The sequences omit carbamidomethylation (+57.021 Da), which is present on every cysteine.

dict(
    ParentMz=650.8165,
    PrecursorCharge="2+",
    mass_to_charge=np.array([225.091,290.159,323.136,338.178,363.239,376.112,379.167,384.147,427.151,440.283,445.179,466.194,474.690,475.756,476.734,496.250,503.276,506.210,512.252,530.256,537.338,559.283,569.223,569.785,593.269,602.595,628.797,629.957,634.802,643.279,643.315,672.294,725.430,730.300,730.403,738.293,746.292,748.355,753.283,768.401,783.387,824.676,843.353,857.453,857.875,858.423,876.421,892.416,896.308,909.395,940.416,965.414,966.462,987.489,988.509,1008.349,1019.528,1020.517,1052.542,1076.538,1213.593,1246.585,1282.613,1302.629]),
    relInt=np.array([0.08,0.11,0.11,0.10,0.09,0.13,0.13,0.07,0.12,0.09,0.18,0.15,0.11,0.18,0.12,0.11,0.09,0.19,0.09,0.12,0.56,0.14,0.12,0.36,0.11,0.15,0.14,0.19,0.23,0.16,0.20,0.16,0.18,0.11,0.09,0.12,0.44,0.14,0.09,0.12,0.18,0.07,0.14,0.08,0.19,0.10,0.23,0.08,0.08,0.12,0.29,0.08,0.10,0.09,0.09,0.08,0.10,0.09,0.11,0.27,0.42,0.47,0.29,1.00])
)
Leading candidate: SHGYMSTPPPVK (very strong)
Modifications: none
Chemical formula: C58H89N15O17S
Error: -7.5 ppm
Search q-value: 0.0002
From protein: Protein FAM210A (Fam210a, Q8BGY7)
Location: 219-230
Organism: Mus musculus
Interpreted peaks:
| m/z | ion |
|---|---|
| 440.283 | y_4 |
| 537.338 | y_5 |
| 725.430 | y_7 |
| 1019.528 | y_9 |
| 1076.538 | y_10 |
| 1213.593 | y_11 |
| 445.179 | b_4 |
| 530.256 | y_10-NH3²⁺ |
| 746.292 | b_7-H2O |
| 843.353 | b_8-H2O |

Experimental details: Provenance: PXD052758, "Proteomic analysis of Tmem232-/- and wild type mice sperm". The sample was prepared from Mus musculus. Recorded for this sample: material: sperm from caudal epididymis; time: 8 weeks old; multiplexed genotypes: Tmem232 knockout and wild type. Protein digestion was performed with trypsin. The mass spectrometer used for acquisition was timsTOF Pro. Fragment peaks have been charge-reduced to 1+ wherever their charge could be determined.